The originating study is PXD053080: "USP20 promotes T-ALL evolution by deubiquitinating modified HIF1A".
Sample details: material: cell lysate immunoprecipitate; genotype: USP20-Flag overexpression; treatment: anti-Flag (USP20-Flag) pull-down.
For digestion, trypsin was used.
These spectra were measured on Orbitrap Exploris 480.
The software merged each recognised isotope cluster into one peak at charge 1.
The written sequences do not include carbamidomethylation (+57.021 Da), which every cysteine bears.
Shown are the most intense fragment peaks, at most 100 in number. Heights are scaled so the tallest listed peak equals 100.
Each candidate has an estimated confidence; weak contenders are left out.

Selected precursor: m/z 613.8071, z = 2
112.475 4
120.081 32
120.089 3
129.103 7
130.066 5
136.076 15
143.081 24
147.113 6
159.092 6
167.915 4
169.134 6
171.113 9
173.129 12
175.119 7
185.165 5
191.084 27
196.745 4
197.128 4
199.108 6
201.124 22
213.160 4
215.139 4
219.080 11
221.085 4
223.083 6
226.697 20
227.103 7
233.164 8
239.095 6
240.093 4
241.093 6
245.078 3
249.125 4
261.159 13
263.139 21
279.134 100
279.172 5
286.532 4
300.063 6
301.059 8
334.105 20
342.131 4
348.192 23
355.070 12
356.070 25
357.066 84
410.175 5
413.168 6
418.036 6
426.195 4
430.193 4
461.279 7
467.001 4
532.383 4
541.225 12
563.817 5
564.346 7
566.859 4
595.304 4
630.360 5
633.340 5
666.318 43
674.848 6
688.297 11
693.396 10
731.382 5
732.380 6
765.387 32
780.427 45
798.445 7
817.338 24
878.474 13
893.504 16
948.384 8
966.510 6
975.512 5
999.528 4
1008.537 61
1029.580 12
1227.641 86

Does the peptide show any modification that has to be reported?
Nope.

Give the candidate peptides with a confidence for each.
SMDLSEYIIR
Assignment confidence: almost certain, 99%

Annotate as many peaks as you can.
imm. Y = 136.08, y1 = 175.12, a2 = 191.08, b2 = 219.08, b3 = 334.11, y4 = 564.35, y5 = 693.40, y6 = 780.43, y7 = 893.50, y8 = 1008.54

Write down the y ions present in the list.
y1, y4, y5, y6, y7 and y8.

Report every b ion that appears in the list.
b2 and b3.

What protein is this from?
RNA cytidine acetyltransferase (NAT10, Q9H0A0), residues 957 to 966.